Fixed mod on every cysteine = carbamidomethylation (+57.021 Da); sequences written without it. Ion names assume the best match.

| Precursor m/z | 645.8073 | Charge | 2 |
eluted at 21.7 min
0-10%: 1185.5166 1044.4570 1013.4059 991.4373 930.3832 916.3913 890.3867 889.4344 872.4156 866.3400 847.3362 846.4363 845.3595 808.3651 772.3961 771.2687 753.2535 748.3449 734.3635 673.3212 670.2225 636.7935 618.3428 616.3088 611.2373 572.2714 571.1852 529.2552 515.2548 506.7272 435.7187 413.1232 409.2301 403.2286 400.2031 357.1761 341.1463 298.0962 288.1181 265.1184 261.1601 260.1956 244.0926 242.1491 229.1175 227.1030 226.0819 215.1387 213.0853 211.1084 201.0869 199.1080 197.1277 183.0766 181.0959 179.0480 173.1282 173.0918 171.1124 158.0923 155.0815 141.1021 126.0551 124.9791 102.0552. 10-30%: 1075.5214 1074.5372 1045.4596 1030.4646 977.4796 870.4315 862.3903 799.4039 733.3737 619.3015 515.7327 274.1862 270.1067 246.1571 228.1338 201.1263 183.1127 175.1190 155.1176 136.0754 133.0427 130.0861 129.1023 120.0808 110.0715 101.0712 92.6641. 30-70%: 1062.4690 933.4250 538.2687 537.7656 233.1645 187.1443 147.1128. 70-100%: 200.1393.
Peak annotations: y1 = 147.11; y2 = 260.20; y5 = 618.34; y6 = 733.37; y7 = 870.43; y7++ = 435.72; y8 = 1030.46; y8++ = 515.73; y9++ = 572.27; b2 = 261.16; b7 = 930.38; y1-H2O = 129.10; y1-NH3 = 130.09; y8-H2O++ = 506.73; b8-H2O = 1013.41; a2 = 233.16; CHD internal = 413.12; imm Q = 101.07; imm E = 102.06; imm H = 110.07; imm F = 120.08; imm C(cam) = 133.04
Candidate peptides:
1. FICHDQETIK - firm, 99%
Chemical formula: C56H87N15O18S; Monoisotopic mass: 1289.6074 Da; Share of listed intensity explained: 27%; Bond coverage: 8 of 9; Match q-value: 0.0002; From protein: Phosphopentomutase (PGM2, Q96G03); Position in protein: 482-491; Protein's organism: Homo sapiens; Measured neutral mass: 1289.600 Da; Residues whose order the peaks leave open: Q6-E7

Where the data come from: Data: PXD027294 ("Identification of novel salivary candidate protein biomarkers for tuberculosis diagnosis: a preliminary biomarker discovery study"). Source species: Homo sapiens. Digestion: trypsin. Peptides were fragmented with HCD and the spectra were recorded on Q Exactive.